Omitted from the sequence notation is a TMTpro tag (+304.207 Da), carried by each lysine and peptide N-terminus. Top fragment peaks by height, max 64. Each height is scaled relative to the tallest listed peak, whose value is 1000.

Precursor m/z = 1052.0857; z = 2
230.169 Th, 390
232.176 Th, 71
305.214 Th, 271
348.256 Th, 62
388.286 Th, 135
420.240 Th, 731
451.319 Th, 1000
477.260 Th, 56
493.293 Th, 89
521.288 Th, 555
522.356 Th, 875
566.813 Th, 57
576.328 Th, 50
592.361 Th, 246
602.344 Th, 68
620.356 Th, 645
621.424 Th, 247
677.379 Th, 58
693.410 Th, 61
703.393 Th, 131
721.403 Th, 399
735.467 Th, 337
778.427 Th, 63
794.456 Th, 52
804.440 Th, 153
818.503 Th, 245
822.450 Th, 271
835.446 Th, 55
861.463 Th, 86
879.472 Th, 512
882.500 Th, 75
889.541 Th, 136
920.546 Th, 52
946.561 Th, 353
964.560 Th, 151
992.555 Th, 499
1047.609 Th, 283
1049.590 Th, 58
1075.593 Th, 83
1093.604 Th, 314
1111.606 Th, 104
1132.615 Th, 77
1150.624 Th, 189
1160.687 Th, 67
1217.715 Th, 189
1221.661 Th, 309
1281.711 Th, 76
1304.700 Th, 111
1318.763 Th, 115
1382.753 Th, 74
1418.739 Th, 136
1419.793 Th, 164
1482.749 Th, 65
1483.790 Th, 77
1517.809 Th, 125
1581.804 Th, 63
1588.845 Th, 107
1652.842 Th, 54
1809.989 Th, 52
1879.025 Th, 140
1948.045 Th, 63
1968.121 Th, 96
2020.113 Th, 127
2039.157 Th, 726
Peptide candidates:
1) DTVTTGLTGAM[Oxidation]NVAK - 0.99
Modifications: oxidation on M11
Formula: C77[13C]14H157N19[15N]4O30S
Precursor mass error: +1.4 ppm
Explained intensity: 81%
Species: Mus musculus
Precursor neutral mass: 2102.157 Da
Residues the ladder does not order: none
Fragment assignments:
230.169 Th, 390 ?
232.176 Th, 71 ?
305.214 Th, 271 tag ion
348.256 Th, 62 ?
388.286 Th, 135 ?
420.240 Th, 731 b1
451.319 Th, 1000 y1
477.260 Th, 56 ?
493.293 Th, 89 a2
521.288 Th, 555 b2
522.356 Th, 875 y2
566.813 Th, 57 ?
576.328 Th, 50 ?
592.361 Th, 246 a3
602.344 Th, 68 b3-H2O
620.356 Th, 645 b3
621.424 Th, 247 y3
677.379 Th, 58 ?
693.410 Th, 61 a4
703.393 Th, 131 b4-H2O
721.403 Th, 399 b4
735.467 Th, 337 y4
778.427 Th, 63 ?
794.456 Th, 52 a5
804.440 Th, 153 b5-H2O
818.503 Th, 245 y5-CH4SO
822.450 Th, 271 b5
835.446 Th, 55 ?
861.463 Th, 86 b6-H2O
879.472 Th, 512 b6
882.500 Th, 75 y5
889.541 Th, 136 y6-CH4SO
920.546 Th, 52 ?
946.561 Th, 353 y7-CH4SO
964.560 Th, 151 a7
992.555 Th, 499 b7
1047.609 Th, 283 y8-CH4SO
1049.590 Th, 58 ?
1075.593 Th, 83 b8-H2O
1093.604 Th, 314 b8
1111.606 Th, 104 y8
1132.615 Th, 77 b9-H2O
1150.624 Th, 189 b9
1160.687 Th, 67 y9-CH4SO
1217.715 Th, 189 y10-CH4SO
1221.661 Th, 309 b10
1281.711 Th, 76 y10
1304.700 Th, 111 b11-CH4SO
1318.763 Th, 115 y11-CH4SO
1382.753 Th, 74 y11
1418.739 Th, 136 b12-CH4SO
1419.793 Th, 164 ?
1482.749 Th, 65 b12
1483.790 Th, 77 ?
1517.809 Th, 125 b13-CH4SO
1581.804 Th, 63 b13
1588.845 Th, 107 b14-CH4SO
1652.842 Th, 54 b14
1809.989 Th, 52 ?
1879.025 Th, 140 ?
1948.045 Th, 63 ?
1968.121 Th, 96 ?
2020.113 Th, 127 ?
2039.157 Th, 726 ?

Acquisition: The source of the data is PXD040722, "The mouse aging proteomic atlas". The sample was prepared from Mus musculus. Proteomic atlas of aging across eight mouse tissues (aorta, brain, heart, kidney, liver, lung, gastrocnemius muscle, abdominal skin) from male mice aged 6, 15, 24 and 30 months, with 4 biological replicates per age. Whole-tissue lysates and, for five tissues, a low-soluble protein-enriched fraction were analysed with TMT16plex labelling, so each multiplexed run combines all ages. The sample: strain: C57BL/6J; genotype: wild type; mixed in run: ages 6, 15, 24 and 30 months. Proteins were digested with trypsin. What were the spectra measured on? Orbitrap Fusion Lumos.